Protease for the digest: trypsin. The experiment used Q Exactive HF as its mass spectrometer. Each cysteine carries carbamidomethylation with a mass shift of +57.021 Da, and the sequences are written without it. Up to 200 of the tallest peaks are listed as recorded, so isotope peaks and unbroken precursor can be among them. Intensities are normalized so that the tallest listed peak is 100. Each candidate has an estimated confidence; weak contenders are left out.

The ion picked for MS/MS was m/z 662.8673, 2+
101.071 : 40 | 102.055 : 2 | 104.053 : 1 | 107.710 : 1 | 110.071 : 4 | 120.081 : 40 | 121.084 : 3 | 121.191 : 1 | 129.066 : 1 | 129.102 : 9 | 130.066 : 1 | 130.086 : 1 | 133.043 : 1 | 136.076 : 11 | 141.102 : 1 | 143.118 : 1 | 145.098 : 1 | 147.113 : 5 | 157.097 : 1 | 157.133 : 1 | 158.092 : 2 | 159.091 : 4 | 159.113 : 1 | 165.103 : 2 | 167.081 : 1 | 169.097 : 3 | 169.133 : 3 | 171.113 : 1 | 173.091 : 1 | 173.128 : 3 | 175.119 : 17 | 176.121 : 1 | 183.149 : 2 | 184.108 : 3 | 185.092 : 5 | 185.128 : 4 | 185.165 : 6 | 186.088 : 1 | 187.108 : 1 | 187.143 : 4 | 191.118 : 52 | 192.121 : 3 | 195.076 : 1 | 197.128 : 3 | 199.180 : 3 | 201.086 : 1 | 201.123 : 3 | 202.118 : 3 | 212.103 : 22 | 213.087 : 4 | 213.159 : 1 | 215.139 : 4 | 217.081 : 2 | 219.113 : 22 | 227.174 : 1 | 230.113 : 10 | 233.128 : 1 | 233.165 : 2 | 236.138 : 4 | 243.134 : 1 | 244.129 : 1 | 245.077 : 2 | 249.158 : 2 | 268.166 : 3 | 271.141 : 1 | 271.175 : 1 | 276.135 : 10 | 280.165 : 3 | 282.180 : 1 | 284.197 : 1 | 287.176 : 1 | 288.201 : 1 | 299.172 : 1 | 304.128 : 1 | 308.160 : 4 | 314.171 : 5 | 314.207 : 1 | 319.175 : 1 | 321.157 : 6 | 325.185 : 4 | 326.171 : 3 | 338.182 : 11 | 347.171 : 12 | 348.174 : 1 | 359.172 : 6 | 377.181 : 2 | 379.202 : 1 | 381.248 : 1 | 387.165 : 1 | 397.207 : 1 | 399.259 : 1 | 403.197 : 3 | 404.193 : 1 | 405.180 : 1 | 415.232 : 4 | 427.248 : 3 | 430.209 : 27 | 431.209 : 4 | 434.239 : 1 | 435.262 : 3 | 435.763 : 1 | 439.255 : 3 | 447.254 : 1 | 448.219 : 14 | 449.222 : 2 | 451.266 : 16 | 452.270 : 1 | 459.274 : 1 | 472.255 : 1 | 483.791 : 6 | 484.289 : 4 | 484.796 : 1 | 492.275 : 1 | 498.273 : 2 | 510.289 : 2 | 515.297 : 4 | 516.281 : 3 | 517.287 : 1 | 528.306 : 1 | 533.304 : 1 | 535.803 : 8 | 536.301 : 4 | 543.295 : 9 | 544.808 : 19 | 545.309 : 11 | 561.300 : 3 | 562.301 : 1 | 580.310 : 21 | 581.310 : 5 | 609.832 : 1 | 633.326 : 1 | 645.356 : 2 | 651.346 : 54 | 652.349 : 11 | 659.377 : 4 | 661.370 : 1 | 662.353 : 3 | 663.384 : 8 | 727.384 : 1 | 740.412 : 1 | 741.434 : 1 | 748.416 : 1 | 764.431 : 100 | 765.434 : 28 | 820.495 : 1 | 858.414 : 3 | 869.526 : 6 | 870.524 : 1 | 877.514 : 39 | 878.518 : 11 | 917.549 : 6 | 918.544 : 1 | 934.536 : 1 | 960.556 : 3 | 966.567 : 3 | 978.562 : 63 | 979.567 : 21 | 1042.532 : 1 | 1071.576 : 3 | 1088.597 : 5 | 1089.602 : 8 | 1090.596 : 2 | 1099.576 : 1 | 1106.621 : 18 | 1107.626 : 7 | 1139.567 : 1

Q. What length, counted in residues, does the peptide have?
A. 11 residues.

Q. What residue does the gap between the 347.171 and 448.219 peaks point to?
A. The match is threonine (T): gap 101.048, residue mass 101.048.

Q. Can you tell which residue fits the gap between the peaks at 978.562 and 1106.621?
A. The step is 128.059; glutamine (Q) has residue mass 128.059 and matches it.

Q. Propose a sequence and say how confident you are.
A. AFQTILAEIYR
Confidence: 99%

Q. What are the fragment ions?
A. 764.431 y6, 978.562 y8, 651.346 y5, 191.118 a2, 120.081 immonium F, 101.071 immonium Q, 877.514 y7, 765.434 y6 iso1, 430.209 b4-H2O, 219.113 b2, 212.103 internal QT-H2O, 979.567 y8 iso1, 580.310 y4, 544.808 y9-H2O²⁺, 1106.621 y9, 175.119 y1, 451.266 y3, 448.219 b4, 347.171 b3, 652.349 y5 iso1, 878.518 y7 iso1, 338.182 y2, 545.309 y9-H2O²⁺ iso1, 136.076 immonium Y, 276.135 internal FQ, 230.113 internal QT, 543.295 b5-H2O, 1089.602 y9-NH3, 1107.626 y9 iso1, 321.157 y2-NH3, 359.172 internal FQT-H2O, 314.171 internal LAE, 581.310 y4 iso1, 185.128 internal LA, 431.209 b4-H2O iso1, 215.139 internal TI, 187.143 internal TI-CO, 202.118 internal QT-CO, 192.121 a2 iso1, 197.128 internal TI-H2O, 121.084 immonium F iso1, 960.556 y8-H2O, 199.180 internal IL-CO, 561.300 b5, 102.055 immonium E, 158.092 y1-NH3, 449.222 b4 iso1, 377.181 internal FQT, 562.301 y4-H2O, 243.134 internal EI, 157.133 internal LA-CO, 533.304 a5, 201.086 internal AE, 319.175 a3, 227.174 internal IL, 434.239 y3-NH3, 399.259 internal TILA, 452.270 y3 iso1, 176.121 y1 iso1, 173.091 internal AE-CO, 348.174 b3 iso1

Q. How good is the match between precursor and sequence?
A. Against the calculated m/z of 662.8666, the error is +1.0 ppm.

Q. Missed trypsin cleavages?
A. No missed cleavages.